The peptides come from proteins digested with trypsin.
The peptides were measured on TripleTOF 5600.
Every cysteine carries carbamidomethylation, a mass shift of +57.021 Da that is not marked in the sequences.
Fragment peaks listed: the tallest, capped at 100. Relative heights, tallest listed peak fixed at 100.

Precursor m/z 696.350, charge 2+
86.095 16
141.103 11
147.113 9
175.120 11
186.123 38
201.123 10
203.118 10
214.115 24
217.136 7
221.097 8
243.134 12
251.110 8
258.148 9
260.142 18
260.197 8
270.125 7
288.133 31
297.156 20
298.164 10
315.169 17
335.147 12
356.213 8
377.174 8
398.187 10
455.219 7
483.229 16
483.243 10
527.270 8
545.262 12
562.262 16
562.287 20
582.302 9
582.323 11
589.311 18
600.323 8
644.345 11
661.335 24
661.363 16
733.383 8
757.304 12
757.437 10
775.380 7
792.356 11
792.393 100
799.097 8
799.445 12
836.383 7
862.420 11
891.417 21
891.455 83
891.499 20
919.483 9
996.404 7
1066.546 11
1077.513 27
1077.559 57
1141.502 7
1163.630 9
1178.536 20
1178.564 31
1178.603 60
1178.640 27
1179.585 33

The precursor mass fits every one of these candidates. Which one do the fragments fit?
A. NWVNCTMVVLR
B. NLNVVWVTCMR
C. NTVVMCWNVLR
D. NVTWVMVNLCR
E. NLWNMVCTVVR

D fits best.

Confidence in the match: near certain
Fragment annotation: 86.095 [imm L/I] | 175.120 [y1] | 186.123 [a2] | 201.123 [VT internal] | 214.115 [b2] | 260.142 [TW-CO internal] | 270.125 [TW-H2O internal] | 288.133 [TW internal] | 297.156 [b3-H2O] | 315.169 [b3] | 335.147 [y2] | 483.229 [b4-H2O] | 562.287 [y4] | 582.302 [b5-H2O] | 600.323 [b5] | 661.335 [y5] | 792.393 [y6] | 891.455 [y7] | 1077.513 [y8] | 1178.564 [y9]